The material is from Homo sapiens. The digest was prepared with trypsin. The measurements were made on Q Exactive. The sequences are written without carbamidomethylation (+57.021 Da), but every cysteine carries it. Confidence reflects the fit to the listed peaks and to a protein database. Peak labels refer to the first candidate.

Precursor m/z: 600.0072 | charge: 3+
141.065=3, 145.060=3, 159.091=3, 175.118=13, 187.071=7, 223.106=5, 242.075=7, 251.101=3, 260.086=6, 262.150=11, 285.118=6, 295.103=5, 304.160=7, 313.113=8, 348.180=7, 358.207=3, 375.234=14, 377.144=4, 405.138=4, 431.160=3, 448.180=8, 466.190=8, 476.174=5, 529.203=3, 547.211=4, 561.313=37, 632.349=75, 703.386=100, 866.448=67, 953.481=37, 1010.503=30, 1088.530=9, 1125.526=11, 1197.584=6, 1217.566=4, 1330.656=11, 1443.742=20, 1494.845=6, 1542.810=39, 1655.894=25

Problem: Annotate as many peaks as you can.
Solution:
| m/z | ion |
|---|---|
| 175.118 | y1 |
| 304.160 | y2 |
| 1088.530 | y9 |
| 1217.566 | y10 |
| 1330.656 | y11 |
| 1443.742 | y12 |
| 1542.810 | y13 |
| 1655.894 | y14 |
| 1494.845 | b13 |

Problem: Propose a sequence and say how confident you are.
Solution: K[Methyl]LVILEGELERAEER 85%; else other 15%

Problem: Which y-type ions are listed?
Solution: y1, y2, y9, y10, y11, y12, y13 and y14.

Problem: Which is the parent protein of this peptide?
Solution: Tropomyosin alpha-4 chain (TPM4, P67936), residues 132 to 146.